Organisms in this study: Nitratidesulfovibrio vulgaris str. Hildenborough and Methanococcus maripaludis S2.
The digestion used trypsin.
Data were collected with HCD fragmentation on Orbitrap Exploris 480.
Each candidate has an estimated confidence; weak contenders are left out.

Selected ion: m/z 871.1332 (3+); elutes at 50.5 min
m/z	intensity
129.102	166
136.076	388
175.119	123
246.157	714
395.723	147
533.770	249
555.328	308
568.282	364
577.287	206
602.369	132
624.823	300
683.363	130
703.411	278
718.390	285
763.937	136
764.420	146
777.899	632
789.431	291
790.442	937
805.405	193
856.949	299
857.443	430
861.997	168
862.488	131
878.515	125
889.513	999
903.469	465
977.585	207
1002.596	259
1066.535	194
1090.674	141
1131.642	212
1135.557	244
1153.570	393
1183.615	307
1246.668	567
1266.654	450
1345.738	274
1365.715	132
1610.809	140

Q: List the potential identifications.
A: RGDLIYANYSLVDEIVSTIKDAR (confidence 99%)

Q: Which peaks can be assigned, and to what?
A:
y8: 889.513
y7: 790.442
y2: 246.157
y11: 1246.668
b8: 903.469
b11: 1266.654
b10: 1153.570
imm(Y): 136.076
b10-H2O(2+): 568.282
b5: 555.328
b21(2+): 1183.615
b11-H2O(2+): 624.823
b7: 789.431
b6: 718.390
y6: 703.411
y12: 1345.738
y9: 1002.596
b9(2+): 533.770
b10-H2O: 1135.557
y10: 1131.642
b10(2+): 577.287
b9: 1066.535
b14(2+): 805.405
y7(2+): 395.723
y14-H2O(2+): 764.420
b12: 1365.715
y5: 602.369
b12(2+): 683.363
y1: 175.119